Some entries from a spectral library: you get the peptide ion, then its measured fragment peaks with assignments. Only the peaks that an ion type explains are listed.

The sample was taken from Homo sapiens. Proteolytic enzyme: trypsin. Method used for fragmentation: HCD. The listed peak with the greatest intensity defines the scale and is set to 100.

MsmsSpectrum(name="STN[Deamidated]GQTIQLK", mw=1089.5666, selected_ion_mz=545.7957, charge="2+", mz=np.array([129.103, 130.087, 145.062, 147.114, 161.093, 171.078, 173.056, 189.088, 217.082, 242.152, 242.189, 260.199, 286.106, 287.138, 301.116, 304.115, 343.198, 365.729, 370.246, 371.230, 388.258, 402.166, 442.750, 451.754, 456.282, 493.272, 501.342, 502.277, 502.779, 536.789, 602.391, 712.437, 713.428, 730.449, 770.453, 787.472, 884.492, 885.482, 902.501]), RelativeIntensity=np.array([8, 8, 4, 19, 60, 20, 4, 49, 2, 5, 2, 22, 7, 2, 5, 2, 7, 2, 13, 16, 27, 5, 4, 4, 2, 4, 23, 6, 6, 17, 47, 2, 8, 13, 4, 36, 11, 14, 100]), ann=["y1-H2O", "y1-NH3", "internal N[Deamidated]G-CO", "y1", "a2", "b2-H2O", "internal N[Deamidated]G", "b2", "internal TN[Deamidated]", "internal IQ", "y2-H2O", "y2", "b3-H2O", "internal GQT", "internal N[Deamidated]GQ", "b3", "internal QTI", "y6²⁺", "y3-H2O", "y3-NH3", "y3", "internal TN[Deamidated]GQ", "y8-H2O²⁺", "y8²⁺", "internal TIQL", "y9-H2O²⁺", "y4", "y9²⁺", "y9²⁺ isotope", "precursor-H2O²⁺", "y5", "y6-H2O", "y6-NH3", "y6", "y7-NH3", "y7", "y8-H2O", "y8-NH3", "y8"])
ID confidence: 99%

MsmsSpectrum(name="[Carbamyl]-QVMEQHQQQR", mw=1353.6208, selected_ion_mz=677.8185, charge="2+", mz=np.array([144.077, 172.072, 175.119, 240.098, 254.114, 258.108, 261.091, 266.125, 271.140, 286.152, 303.178, 342.149, 348.681, 360.159, 385.155, 389.149, 394.184, 402.181, 404.196, 414.210, 431.236, 468.226, 477.230, 522.242, 531.225, 534.238, 541.284, 542.269, 542.752, 559.296, 592.286, 669.306, 696.355, 807.386, 824.413, 935.448, 936.433, 953.456, 1067.471, 1084.496, 1183.564]), RelativeIntensity=np.array([23, 100, 24, 5, 17, 4, 13, 7, 59, 5, 16, 6, 13, 4, 12, 8, 4, 9, 8, 4, 28, 11, 5, 4, 4, 5, 4, 10, 16, 54, 13, 6, 63, 15, 45, 8, 12, 68, 10, 73, 23]), ann=["a1", "b1", "y1", "internal EQ-H2O", "b2-NH3", "internal EQ", "internal ME", "internal QH", "b2", "y2-NH3", "y2", "internal VME-H2O", "y5²⁺", "internal VME", "b3-NH3", "internal MEQ", "internal QHQ", "b3", "y6-NH3²⁺", "y3-NH3", "y3", "y7-H2O²⁺", "y7²⁺", "internal QHQQ", "b4", "y8-NH3²⁺", "y4-H2O", "y4-NH3", "y8²⁺", "y4", "y9²⁺", "precursor-NH3²⁺", "y5", "y6-NH3", "y6", "y7-H2O", "y7-NH3", "y7", "y8-NH3", "y8", "y9"])
ID confidence: 99%